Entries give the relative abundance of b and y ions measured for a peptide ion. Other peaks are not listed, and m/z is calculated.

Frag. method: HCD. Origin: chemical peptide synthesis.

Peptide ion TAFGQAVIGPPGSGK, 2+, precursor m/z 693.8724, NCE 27
147.113 [21.3] = y(1)
173.092 [15.9] = b(2)
204.134 [7.1] = y(2)
320.160 [11.6] = b(3)
445.241 [7.8] = y(5)
505.241 [8.0] = b(5)
542.293 [48.2] = y(6)
576.278 [11.9] = b(6)
599.315 [100.0] = y(7)
607.830 [14.0] = y(13)++
643.349 [59.8] = y(14)++
675.346 [27.0] = b(7)
712.399 [61.1] = y(8)
788.430 [17.7] = b(8)
811.467 [35.4] = y(9)
845.452 [18.0] = b(9)
882.504 [37.1] = y(10)
1010.563 [10.2] = y(11)
1067.584 [22.4] = y(12)

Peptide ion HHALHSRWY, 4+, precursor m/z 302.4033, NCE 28
138.066 [62.5] = b(2)++
173.585 [9.5] = b(3)++
182.081 [29.5] = y(1)
199.440 [28.5] = b(5)+++
275.125 [100.0] = b(2)
280.484 [49.1] = b(7)+++
298.656 [23.9] = b(5)++
342.511 [20.5] = b(8)+++
346.162 [55.8] = b(3)
374.680 [25.0] = y(5)++
420.223 [28.3] = b(7)++
459.246 [46.7] = b(4)
524.262 [19.2] = y(3)
596.305 [10.0] = b(5)
611.294 [74.4] = y(4)

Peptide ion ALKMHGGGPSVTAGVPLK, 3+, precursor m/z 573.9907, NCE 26
147.113 [16.6] = y(1)
185.128 [19.5] = b(2)
291.165 [3.9] = b(5)++
319.676 [4.2] = b(6)++
343.216 [19.1] = y(7)++
357.250 [65.2] = y(3)
376.697 [3.4] = b(8)++
425.224 [5.2] = b(9)++
468.740 [26.1] = b(10)++
484.792 [19.5] = y(10)++
513.340 [48.3] = y(5)
518.274 [52.1] = b(11)++
568.798 [24.6] = b(12)++
581.323 [11.2] = b(5)
584.377 [47.0] = y(6)
604.316 [16.7] = b(13)++
632.827 [13.9] = b(14)++
638.854 [15.0] = y(14)++
685.424 [100.0] = y(7)
695.366 [4.7] = b(7)
704.374 [12.3] = y(15)++
752.387 [15.2] = b(8)
768.422 [57.0] = y(16)++
784.493 [21.1] = y(8)
787.430 [4.7] = b(17)++
871.525 [10.6] = y(9)
936.472 [14.2] = b(10)
1035.540 [15.0] = b(11)

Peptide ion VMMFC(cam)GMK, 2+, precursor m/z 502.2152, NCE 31
147.113 [11.0] = y(1)
231.116 [17.9] = b(2)
278.153 [0.7] = y(2)
335.175 [8.8] = y(3)
387.161 [1.2] = y(6)++
452.681 [0.9] = y(7)++
495.205 [18.2] = y(4)
642.274 [31.3] = y(5)
773.314 [100.0] = y(6)
904.355 [37.4] = y(7)

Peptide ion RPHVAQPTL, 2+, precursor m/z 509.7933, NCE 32
132.102 [2.3] = y(1)
233.150 [9.5] = y(2)
245.648 [2.9] = b(4)++
254.161 [13.1] = b(2)
281.166 [5.2] = b(5)++
330.202 [32.2] = y(3)
345.196 [35.4] = b(6)++
391.220 [6.8] = b(3)
393.722 [3.6] = b(7)++
444.246 [3.7] = b(8)++
458.261 [0.5] = y(4)
490.288 [7.9] = b(4)
561.326 [25.0] = b(5)
628.366 [0.4] = y(6)
689.384 [100.0] = b(6)
765.425 [1.3] = y(7)
887.485 [1.7] = b(8)